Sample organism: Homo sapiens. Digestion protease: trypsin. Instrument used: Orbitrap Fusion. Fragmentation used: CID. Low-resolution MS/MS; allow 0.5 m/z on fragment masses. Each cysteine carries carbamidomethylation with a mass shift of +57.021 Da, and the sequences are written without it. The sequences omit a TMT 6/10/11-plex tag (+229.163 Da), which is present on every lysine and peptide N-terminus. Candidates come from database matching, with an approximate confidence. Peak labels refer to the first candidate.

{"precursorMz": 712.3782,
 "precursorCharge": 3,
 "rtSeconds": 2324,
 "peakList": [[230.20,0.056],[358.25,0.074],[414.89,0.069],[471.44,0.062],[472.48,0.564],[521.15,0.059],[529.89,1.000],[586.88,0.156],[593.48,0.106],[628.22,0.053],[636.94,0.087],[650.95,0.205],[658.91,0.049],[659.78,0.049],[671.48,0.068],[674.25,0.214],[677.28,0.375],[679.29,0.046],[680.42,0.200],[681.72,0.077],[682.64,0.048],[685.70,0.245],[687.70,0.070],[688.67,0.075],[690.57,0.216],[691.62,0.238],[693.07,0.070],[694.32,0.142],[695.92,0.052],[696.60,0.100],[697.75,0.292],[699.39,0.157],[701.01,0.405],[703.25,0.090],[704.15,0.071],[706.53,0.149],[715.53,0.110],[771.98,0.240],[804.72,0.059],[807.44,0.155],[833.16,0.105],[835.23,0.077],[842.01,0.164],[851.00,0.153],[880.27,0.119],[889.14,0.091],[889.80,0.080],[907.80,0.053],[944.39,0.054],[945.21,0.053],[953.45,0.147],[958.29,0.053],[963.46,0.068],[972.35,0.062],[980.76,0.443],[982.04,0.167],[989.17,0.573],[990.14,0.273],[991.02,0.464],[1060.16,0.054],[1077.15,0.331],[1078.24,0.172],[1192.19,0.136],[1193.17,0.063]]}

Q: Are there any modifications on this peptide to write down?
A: No reportable modification.

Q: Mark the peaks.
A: 835.23: y7; 963.46: y8; 833.16: y12++; 889.80: y13++; 358.25: b1; 471.44: b2; 414.89: b3++; 472.48: b4++; 529.89: b5++; 586.88: b6++; 650.95: b7++; 715.53: b8++; 771.98: b9++; 807.44: b10++; 851.00: b11++; 980.76: b13++; 842.01: b11-H2O++; 593.48: y13+++ or y5

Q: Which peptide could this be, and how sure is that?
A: QIKDDNQEIASMER, probability 0.99

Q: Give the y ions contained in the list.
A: y7, y8, y12 and y13.

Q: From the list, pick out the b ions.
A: b1, b2, b3, b4, b5, b6, b7, b8, b9, b10, b11 and b13.

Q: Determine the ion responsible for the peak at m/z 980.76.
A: The peak at m/z 980.76 comes from b13++, that is, the first 13 residues (QIKDDNQEIASME), charge 2+.